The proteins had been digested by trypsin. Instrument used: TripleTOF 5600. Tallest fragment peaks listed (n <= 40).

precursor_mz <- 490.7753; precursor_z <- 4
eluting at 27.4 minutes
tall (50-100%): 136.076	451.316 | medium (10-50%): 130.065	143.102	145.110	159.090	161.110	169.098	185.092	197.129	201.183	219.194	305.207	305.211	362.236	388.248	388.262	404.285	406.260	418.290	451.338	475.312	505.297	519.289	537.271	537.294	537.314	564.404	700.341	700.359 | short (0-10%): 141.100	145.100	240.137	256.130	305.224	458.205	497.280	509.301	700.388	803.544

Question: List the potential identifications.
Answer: [iTRAQ8plex]-TMYPSWSPAAIK[iTRAQ8plex], 99%

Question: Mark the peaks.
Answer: 136.076 = imm. Y; 159.090 = imm. W; 169.098 = int. PA; 185.092 = int. PS; 256.130 = int. SPA; 305.211 = whole tag; 406.260 = b1; 451.316 = y1; 458.205 = int. PSWS; 509.301 = a2; 519.289 = b2-H2O; 537.294 = b2; 564.404 = y2; 700.359 = b3; 803.544 = y5

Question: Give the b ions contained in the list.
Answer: b1, b2 and b3.

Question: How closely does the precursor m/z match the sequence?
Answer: Theoretical m/z = 490.7760, thus error = -1.4 ppm.

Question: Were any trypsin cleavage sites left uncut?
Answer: No.

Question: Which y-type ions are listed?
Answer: y1, y2 and y5.